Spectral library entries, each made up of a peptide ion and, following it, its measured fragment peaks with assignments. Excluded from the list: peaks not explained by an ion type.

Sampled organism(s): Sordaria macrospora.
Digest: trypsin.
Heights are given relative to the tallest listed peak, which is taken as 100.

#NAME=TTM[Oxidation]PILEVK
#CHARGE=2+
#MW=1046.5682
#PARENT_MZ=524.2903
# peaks
moz:74.06 height:19 annotation:a1
moz:84.04 height:10 annotation:E-H2O immonium
moz:84.08 height:20 annotation:K-NH3 immonium
moz:86.10 height:40 annotation:L/I immonium
moz:102.06 height:3 annotation:E immonium
moz:129.10 height:37 annotation:y1-H2O
moz:130.09 height:29 annotation:y1-NH3
moz:147.11 height:25 annotation:y1
moz:175.11 height:22 annotation:a2
moz:185.09 height:5 annotation:b2-H2O
moz:203.10 height:19 annotation:b2
moz:228.17 height:3 annotation:y2-H2O
moz:246.18 height:27 annotation:y2
moz:324.23 height:7 annotation:internal-PIL
moz:332.13 height:6 annotation:b3-H2O
moz:342.20 height:2 annotation:internal-LEV
moz:349.72 height:2 annotation:y6++
moz:350.14 height:2 annotation:b3
moz:357.21 height:6 annotation:y3-H2O
moz:358.18 height:2 annotation:internal-M[Oxidation]PI
moz:375.22 height:6 annotation:y3
moz:391.24 height:7 annotation:y7-CH4SO++
moz:423.24 height:5 annotation:y7++
moz:453.27 height:22 annotation:internal-PILE
moz:471.27 height:2 annotation:internal-M[Oxidation]PIL
moz:488.31 height:16 annotation:y4
moz:515.28 height:7 annotation:prec-H2O++
moz:552.34 height:14 annotation:internal-PILEV
moz:601.39 height:5 annotation:y5
moz:698.44 height:100 annotation:y6
moz:738.40 height:2 annotation:b7-CH4SO
moz:781.48 height:16 annotation:y7-CH4SO
moz:845.48 height:13 annotation:y7
Assignment confidence: secure, 99%

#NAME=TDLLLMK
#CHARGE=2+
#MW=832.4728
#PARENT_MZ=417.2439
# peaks
moz:74.06 height:100 annotation:a1
moz:84.08 height:10 annotation:K-NH3 immonium
moz:86.10 height:69 annotation:L/I immonium
moz:88.04 height:2 annotation:D immonium
moz:104.05 height:7 annotation:M immonium
moz:129.10 height:22 annotation:y1-H2O
moz:130.09 height:16 annotation:y1-NH3
moz:147.11 height:42 annotation:y1
moz:189.09 height:49 annotation:a2
moz:199.07 height:7 annotation:b2-H2O
moz:199.18 height:12 annotation:internal-LL-CO
moz:201.12 height:5 annotation:internal-DL-CO
moz:217.08 height:66 annotation:b2
moz:217.14 height:5 annotation:internal-LM-CO
moz:227.18 height:38 annotation:internal-LL
moz:229.12 height:11 annotation:internal-DL
moz:245.13 height:2 annotation:internal-LM
moz:260.14 height:8 annotation:y2-H2O
moz:278.15 height:67 annotation:y2
moz:309.21 height:2 annotation:y5++
moz:312.16 height:7 annotation:b3-H2O
moz:330.16 height:18 annotation:b3
moz:340.26 height:26 annotation:internal-LLL
moz:342.20 height:24 annotation:internal-DLL
moz:358.22 height:2 annotation:internal-LLM
moz:391.24 height:44 annotation:y3
moz:408.24 height:4 annotation:prec-H2O++
moz:425.24 height:2 annotation:b4-H2O
moz:443.25 height:5 annotation:b4
moz:455.29 height:12 annotation:internal-DLLL
moz:504.32 height:43 annotation:y4
moz:617.41 height:62 annotation:y5
moz:732.43 height:28 annotation:y6
Assignment confidence: secure, 99%

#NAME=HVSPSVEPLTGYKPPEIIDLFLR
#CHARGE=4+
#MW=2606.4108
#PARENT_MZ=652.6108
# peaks
moz:183.15 height:30 annotation:internal-PL-CO
moz:187.14 height:1 annotation:internal-LT-CO
moz:201.12 height:2 annotation:internal-VE-CO
moz:209.14 height:13 annotation:a2
moz:211.14 height:15 annotation:internal-PL
moz:215.14 height:2 annotation:internal-LT
moz:227.10 height:4 annotation:internal-EP
moz:229.12 height:3 annotation:internal-VE
moz:237.13 height:21 annotation:b2
moz:288.20 height:1 annotation:y2
moz:292.16 height:6 annotation:internal-YK
moz:294.18 height:2 annotation:internal-PLT-H2O
moz:306.16 height:2 annotation:b3-H2O
moz:312.19 height:7 annotation:internal-PLT
moz:322.14 height:4 annotation:internal-TGY
moz:324.17 height:14 annotation:b3
moz:349.19 height:1 annotation:internal-GYK
moz:413.20 height:2 annotation:internal-PSVE
moz:435.27 height:9 annotation:y3
moz:437.24 height:2 annotation:internal-PPEI
moz:450.23 height:1 annotation:internal-TGYK
moz:452.25 height:3 annotation:internal-KPPE
moz:490.24 height:17 annotation:b5-H2O
moz:508.25 height:18 annotation:b5
moz:532.27 height:3 annotation:internal-PLTGY
moz:548.36 height:32 annotation:y4
moz:589.31 height:13 annotation:b6-H2O
moz:606.85 height:20 annotation:y10++
moz:660.37 height:3 annotation:internal-PLTGYK
moz:663.38 height:30 annotation:y5
moz:670.90 height:1 annotation:y11++
moz:718.36 height:8 annotation:b7-H2O
moz:736.36 height:72 annotation:b7
moz:776.47 height:17 annotation:y6
moz:833.41 height:4 annotation:b8
moz:889.54 height:7 annotation:y7
moz:936.54 height:2 annotation:y16++
moz:946.48 height:2 annotation:b9
moz:1018.58 height:2 annotation:y8
moz:1115.64 height:13 annotation:y9
moz:1116.65 height:16 annotation:y9 M+1
moz:1195.67 height:2 annotation:y10-NH3
moz:1212.70 height:100 annotation:y10
moz:1661.92 height:17 annotation:y14
Assignment confidence: secure, 99%

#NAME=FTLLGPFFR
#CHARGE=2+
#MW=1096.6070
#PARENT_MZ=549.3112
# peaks
moz:86.10 height:40 annotation:L/I immonium
moz:120.08 height:31 annotation:F immonium
moz:155.08 height:1 annotation:internal-GP
moz:175.12 height:10 annotation:y1
moz:187.14 height:7 annotation:internal-TL-CO
moz:199.18 height:9 annotation:internal-LL-CO
moz:215.14 height:6 annotation:internal-TL
moz:221.13 height:28 annotation:a2
moz:227.17 height:3 annotation:internal-LL
moz:231.11 height:38 annotation:b2-H2O
moz:249.12 height:18 annotation:b2
moz:302.15 height:2 annotation:internal-GPF
moz:305.16 height:2 annotation:y2-NH3
moz:322.19 height:1 annotation:y2
moz:344.20 height:33 annotation:b3-H2O
moz:362.21 height:3 annotation:b3
moz:449.22 height:1 annotation:internal-GPFF
moz:566.31 height:22 annotation:y4
moz:606.30 height:8 annotation:y5-NH3
moz:623.33 height:100 annotation:y5
moz:719.39 height:1 annotation:y6-NH3
moz:736.41 height:65 annotation:y6
moz:849.50 height:51 annotation:y7
moz:950.55 height:8 annotation:y8
Assignment confidence: secure, 99%